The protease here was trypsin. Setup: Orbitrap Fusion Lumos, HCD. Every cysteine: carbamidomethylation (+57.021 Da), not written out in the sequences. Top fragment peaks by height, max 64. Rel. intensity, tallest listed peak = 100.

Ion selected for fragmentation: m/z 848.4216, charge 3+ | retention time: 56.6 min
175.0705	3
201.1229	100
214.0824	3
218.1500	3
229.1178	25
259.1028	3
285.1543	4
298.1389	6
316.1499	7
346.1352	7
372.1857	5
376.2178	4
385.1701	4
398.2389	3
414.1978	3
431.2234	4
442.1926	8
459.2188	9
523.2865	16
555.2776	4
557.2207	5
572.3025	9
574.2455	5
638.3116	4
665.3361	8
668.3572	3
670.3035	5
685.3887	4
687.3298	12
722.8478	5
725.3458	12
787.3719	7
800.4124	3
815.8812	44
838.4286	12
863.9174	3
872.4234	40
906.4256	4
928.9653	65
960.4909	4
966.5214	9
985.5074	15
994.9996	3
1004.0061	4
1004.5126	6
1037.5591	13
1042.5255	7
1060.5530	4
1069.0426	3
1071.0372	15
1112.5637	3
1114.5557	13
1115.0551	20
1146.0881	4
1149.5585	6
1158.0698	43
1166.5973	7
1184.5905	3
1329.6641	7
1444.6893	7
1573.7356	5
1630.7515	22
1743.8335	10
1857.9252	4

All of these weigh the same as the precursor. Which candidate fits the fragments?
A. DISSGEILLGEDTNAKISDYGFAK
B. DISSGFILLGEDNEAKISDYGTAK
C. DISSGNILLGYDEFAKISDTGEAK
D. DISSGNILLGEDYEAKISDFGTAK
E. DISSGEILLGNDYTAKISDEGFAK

Answer: D

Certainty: near certain
Annotation: 175.0705 -> SS internal | 201.1229 -> a(2) | 218.1500 -> y(2) | 229.1178 -> b(2) | 259.1028 -> SGN internal | 285.1543 -> GNI internal | 298.1389 -> b(3)-18 | 316.1499 -> b(3) | 346.1352 -> SSGN internal | 372.1857 -> SGNI internal | 376.2178 -> y(4) | 385.1701 -> b(4)-18 | 398.2389 -> GNIL internal | 442.1926 -> b(5)-18 | 523.2865 -> y(5) | 557.2207 -> b(6)-17 | 574.2455 -> b(6) | 638.3116 -> y(6) | 665.3361 -> y(12)(2+) | 670.3035 -> b(7)-17 | 687.3298 -> b(7) | 722.8478 -> y(13)(2+) | 725.3458 -> y(7) | 787.3719 -> y(14)(2+) | 800.4124 -> b(8) | 815.8812 -> y(15)(2+) | 838.4286 -> y(8) | 863.9174 -> y(16)-17(2+) | 872.4234 -> y(16)(2+) | 928.9653 -> y(17)(2+) | 966.5214 -> y(9) | 985.5074 -> y(18)(2+) | 1037.5591 -> y(10) | 1042.5255 -> y(19)(2+) | 1071.0372 -> y(20)(2+) | 1114.5557 -> y(21)(2+) | 1115.0551 -> y(21)(2+) iso1 | 1158.0698 -> y(22)(2+) | 1166.5973 -> y(11) | 1329.6641 -> y(12) | 1444.6893 -> y(13) | 1573.7356 -> y(14) | 1630.7515 -> y(15) | 1743.8335 -> y(16)